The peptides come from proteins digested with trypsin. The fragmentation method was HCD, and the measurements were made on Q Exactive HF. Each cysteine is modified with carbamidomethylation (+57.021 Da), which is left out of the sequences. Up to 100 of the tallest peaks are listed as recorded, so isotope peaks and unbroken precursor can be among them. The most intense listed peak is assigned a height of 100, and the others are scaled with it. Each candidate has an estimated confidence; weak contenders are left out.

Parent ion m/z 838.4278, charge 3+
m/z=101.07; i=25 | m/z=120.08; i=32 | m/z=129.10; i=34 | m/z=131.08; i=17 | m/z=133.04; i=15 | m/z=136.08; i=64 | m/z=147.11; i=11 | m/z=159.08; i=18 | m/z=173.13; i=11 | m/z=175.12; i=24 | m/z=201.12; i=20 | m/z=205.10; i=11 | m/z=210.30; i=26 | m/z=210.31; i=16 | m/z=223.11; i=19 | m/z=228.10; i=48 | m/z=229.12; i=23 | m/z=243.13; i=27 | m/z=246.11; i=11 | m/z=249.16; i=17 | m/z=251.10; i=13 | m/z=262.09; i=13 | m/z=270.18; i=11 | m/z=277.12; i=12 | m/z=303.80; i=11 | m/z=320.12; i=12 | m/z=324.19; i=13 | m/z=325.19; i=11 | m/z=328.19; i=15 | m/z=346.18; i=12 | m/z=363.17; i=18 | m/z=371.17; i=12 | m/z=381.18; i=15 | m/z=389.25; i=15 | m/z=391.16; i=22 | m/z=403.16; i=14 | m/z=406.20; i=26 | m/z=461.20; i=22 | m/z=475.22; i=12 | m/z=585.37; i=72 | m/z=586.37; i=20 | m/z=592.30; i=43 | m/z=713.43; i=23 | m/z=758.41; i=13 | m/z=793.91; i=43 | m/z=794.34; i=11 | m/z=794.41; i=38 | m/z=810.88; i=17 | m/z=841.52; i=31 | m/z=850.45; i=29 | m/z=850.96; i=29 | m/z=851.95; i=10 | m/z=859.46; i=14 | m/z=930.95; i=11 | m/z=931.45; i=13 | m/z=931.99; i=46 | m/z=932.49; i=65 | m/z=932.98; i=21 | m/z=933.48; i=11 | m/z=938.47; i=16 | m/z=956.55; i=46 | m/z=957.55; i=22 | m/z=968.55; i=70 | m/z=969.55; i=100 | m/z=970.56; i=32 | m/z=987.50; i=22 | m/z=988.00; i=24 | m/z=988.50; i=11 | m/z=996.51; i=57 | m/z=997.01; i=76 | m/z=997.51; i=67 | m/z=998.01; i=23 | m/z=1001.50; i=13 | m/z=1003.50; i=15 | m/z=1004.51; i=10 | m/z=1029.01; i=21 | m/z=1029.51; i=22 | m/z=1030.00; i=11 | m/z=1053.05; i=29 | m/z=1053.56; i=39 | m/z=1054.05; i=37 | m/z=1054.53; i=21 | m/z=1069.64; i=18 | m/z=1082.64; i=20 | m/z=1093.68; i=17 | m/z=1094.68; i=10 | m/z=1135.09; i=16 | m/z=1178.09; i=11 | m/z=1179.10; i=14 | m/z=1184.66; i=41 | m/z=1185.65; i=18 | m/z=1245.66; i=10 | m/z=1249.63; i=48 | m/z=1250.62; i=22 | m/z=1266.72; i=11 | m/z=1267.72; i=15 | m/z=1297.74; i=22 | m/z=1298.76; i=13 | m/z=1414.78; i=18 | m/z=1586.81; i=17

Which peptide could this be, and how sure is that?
{"ASSYLEYLCELDIDKQPVTIR": "confident, 99%"}

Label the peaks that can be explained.
imm Q (101.07) | a2 (131.08) | imm C(cam) (133.04) | imm Y (136.08) | b2 (159.08) | y1 (175.12) | b3-H2O (228.10) | b3 (246.11) | int(QPV) (325.19) | y3 (389.25) | b4-H2O (391.16) | int(LCE) (403.16) | int(YLE) (406.20) | y5 (585.37) | y5 M+1 (586.37) | y6 (713.43) | y13²⁺ (793.91) | y13²⁺ M+1 (794.41) | y7 (841.52) | y14²⁺ (850.45) | y14²⁺ M+1 (850.96) | y15²⁺ (931.99) | y15²⁺ M+1 (932.49) | y15²⁺ M+2 (932.98) | y15²⁺ M+3 (933.48) | y8 (956.55) | y8 M+1 (957.55) | y16-H2O²⁺ (987.50) | y16-H2O²⁺ M+1 (988.00) | y16-H2O²⁺ M+2 (988.50) | y16²⁺ (996.51) | y16²⁺ M+1 (997.01) | y16²⁺ M+2 (997.51) | y16²⁺ M+3 (998.01) | y17²⁺ (1053.05) | y17²⁺ M+1 (1053.56) | y17²⁺ M+2 (1054.05) | y9 (1069.64) | y19²⁺ (1178.09) | y10 (1184.66) | y10 M+1 (1185.65) | y11 (1297.74) | y13 (1586.81)

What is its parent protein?
Pyruvate kinase (LOC116300021, A0A6P8I9C5, Actinia tenebrosa), residues 26 to 46.